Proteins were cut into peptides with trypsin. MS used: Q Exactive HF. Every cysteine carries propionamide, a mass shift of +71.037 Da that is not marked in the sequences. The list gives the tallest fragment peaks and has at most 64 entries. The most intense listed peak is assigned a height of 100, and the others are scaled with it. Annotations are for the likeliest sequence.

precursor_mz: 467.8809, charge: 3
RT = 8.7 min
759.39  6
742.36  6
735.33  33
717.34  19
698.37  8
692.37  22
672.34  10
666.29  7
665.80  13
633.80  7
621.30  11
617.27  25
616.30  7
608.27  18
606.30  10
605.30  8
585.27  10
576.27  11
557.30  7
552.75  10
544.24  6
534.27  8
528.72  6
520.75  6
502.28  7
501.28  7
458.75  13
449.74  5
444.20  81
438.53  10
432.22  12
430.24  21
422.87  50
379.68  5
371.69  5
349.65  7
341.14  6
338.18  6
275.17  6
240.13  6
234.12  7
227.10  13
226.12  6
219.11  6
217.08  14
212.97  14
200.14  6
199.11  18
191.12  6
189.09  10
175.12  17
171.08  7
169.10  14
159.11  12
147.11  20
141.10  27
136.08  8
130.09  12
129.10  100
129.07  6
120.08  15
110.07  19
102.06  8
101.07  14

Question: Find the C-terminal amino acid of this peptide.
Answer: Lysine [K].

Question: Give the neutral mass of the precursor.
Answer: In daltons, 1400.621, from (m/z − 1.00728) × 3.

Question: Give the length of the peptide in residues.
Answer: A total of 12 residues.

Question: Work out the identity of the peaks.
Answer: y1 +K = 147.11, y2 +Q = 275.17, y4 +MQ = 534.27, y5 +A = 605.30, y6 +H = 742.36, y6^2+ = 371.69, y9^2+ +NTM(ox) = 552.75, y10^2+ +E = 617.27, y11^2+ +P = 665.80, y11^3+ = 444.20, b2 +AP = 169.10, y1-H2O = 129.10, y1-NH3 = 130.09, y9-CH4SO^2+ = 520.75, y9-NH3^2+ = 544.24, y10-CH4SO^2+ = 585.27, y10-H2O^2+ = 608.27, y11-CH4SO^2+ = 633.80, a2 = 141.10, int(PEN) = 341.14, Q immonium = 101.07, E immonium = 102.06, H immonium = 110.07

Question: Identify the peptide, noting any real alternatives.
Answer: APENTM(ox)HAMQQK, secure